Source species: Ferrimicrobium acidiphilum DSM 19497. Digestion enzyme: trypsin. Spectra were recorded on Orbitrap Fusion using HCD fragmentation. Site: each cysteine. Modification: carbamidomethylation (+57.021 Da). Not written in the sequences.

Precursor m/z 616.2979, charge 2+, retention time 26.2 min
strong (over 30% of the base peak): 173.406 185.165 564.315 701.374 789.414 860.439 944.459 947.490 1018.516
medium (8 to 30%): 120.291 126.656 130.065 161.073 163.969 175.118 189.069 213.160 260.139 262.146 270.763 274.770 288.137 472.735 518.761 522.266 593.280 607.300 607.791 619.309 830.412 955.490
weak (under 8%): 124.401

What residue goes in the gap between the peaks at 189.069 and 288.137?
The distance between the peaks is 99.068, which fits the residue mass of valine (V), 99.068.

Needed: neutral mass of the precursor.
1230.581 Da, found by subtracting 1.00728 from the m/z and multiplying the difference by 2.

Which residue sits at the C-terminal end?
R = arginine.

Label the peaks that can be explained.
161.073 → a2
175.118 → y1
189.069 → b2
260.139 → a3
288.137 → b3
472.735 → y7(2+)
522.266 → y8(2+)
564.315 → y4
607.300 → precursor-18(2+)
607.791 → precursor-17(2+)
701.374 → y5
830.412 → y6
944.459 → y7

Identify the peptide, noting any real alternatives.
GMVNEHFLER (prob. 99%)